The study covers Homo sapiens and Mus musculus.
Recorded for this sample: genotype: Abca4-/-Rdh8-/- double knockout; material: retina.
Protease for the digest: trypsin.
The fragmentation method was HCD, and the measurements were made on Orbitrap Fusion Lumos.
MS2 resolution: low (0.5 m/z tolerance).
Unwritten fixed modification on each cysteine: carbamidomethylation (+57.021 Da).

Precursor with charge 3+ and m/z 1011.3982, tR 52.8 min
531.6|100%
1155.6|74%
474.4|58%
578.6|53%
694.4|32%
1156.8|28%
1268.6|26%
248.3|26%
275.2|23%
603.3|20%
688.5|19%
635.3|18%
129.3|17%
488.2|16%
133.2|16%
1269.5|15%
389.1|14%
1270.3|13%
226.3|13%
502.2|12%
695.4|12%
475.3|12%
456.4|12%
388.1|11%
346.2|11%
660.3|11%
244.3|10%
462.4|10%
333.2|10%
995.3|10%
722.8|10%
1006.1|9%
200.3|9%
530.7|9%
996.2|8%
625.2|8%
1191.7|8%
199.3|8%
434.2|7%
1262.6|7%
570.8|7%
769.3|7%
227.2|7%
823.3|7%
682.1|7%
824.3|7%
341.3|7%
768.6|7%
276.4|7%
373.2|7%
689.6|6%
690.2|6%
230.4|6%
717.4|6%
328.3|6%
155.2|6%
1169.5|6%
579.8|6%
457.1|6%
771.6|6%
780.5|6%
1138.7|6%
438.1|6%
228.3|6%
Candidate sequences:
* DKEDDGGEDDDANCNLICGDEYGPETK picked at isotope +1 [very likely, 85%]
Modified residues: only the fixed ones; Theoretical neutral mass: 3030.1615 Da; Share of listed intensity explained: 59%; Bonds covered: 16 of 26
What each peak is: {"129.3": "y1-H2O", "226.3": "b2-H2O", "244.3": "b2", "248.3": "y2", "373.2": "b3", "456.4": "y4-H2O", "474.4": "y4", "475.3": "y4 iso1", "488.2": "b4", "531.6": "y5", "578.6": "y10²⁺", "603.3": "b5", "660.3": "b6", "694.4": "y6", "695.4": "y6 iso1", "717.4": "b7", "823.3": "y7", "995.3": "y9", "1155.6": "y10", "1169.5": "b21²⁺", "1191.7": "b11", "1262.6": "b12", "1268.6": "y11", "1269.5": "y11 iso1"}